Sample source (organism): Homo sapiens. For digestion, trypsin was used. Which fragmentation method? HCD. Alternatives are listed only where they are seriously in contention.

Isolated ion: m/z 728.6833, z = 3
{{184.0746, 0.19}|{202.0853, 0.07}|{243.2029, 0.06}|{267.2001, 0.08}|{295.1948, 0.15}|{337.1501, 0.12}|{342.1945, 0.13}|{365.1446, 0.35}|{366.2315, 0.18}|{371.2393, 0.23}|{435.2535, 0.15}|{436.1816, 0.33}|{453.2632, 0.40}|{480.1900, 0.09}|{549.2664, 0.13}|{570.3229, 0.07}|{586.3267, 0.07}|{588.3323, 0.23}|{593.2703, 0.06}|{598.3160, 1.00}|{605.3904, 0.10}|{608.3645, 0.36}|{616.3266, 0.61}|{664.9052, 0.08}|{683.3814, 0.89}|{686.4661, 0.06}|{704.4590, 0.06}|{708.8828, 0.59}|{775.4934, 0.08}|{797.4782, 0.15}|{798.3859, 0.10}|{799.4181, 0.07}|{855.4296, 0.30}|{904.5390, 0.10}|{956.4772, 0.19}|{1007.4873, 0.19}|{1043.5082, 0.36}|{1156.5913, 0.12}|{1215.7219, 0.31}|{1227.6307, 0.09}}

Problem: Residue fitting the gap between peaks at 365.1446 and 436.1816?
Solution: The gap equals 71.0370 and corresponds to alanine (A), which has a residue mass of 71.0371.

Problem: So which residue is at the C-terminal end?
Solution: Arginine, written R.

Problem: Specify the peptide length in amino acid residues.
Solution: 20 residues.

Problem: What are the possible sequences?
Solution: [Carbamyl]-SAYALC[Carbamidomethyl]TFALSTGDPSQPVR (confidence 0.99)

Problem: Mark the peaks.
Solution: [(337.1501, "a3"), (342.1945, "y6^2"), (365.1446, "b3"), (371.2393, "y3"), (436.1816, "b4"), (480.1900, "C[Carbamidomethyl]TFA internal"), (549.2664, "b5"), (586.3267, "y5"), (683.3814, "y6"), (855.4296, "y8"), (956.4772, "y9"), (1043.5082, "y10"), (1156.5913, "y11"), (1227.6307, "y12")]